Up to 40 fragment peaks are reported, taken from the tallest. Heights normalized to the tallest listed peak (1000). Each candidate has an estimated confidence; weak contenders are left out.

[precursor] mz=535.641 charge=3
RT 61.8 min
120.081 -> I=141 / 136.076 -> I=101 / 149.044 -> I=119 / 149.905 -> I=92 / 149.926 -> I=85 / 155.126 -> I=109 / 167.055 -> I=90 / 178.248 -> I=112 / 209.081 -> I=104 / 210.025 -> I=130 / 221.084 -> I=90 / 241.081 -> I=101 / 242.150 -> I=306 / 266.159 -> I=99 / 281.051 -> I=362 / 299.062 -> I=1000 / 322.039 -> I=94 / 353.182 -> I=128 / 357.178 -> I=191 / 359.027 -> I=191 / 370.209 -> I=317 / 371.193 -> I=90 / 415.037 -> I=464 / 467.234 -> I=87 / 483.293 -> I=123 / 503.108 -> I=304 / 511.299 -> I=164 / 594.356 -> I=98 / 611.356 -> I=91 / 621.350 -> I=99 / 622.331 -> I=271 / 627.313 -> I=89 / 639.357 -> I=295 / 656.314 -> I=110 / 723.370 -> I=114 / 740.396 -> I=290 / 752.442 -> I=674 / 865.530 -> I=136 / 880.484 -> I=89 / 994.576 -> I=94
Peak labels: 155.126 -> y1, 511.299 -> y4, 639.357 -> y5, 752.442 -> y6, 865.530 -> y7, 994.576 -> y8, 242.150 -> b2, 370.209 -> b3, 483.293 -> b4, 611.356 -> b5, 740.396 -> b6, 266.159 -> y2-NH3, 621.350 -> y5-H2O, 622.331 -> y5-NH3, 353.182 -> b3-NH3, 723.370 -> b6-NH3, 357.178 -> int(LQD), 371.193 -> int(LQE)
Shortlist:
1. IQQLQEILQDLQK(+8), probability 99%
Mods: a heavy SILAC label on K13; Calculated monoisotopic mass: 1603.9025 Da; Explained intensity: 47%; Cleavages seen: 9 of 12; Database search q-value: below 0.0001; Protein match: Ankycorbin (RAI14, Q9P0K7); Organism: Homo sapiens; Measured neutral mass: 1603.901 Da; Stretches of unproven order: I1-Q2, D10-Q12

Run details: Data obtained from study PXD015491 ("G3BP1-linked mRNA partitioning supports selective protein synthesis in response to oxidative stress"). Species: Homo sapiens. Recorded for this sample: strain: PC-3; material: cells; extract: streptavidin pull-down of APEX-biotinylated proteins; silac mix: light empty-vector APEX control and heavy APEX-G3BP1. The peptides result from digestion with trypsin. Instrument: Orbitrap Fusion Lumos (fragmentation by HCD).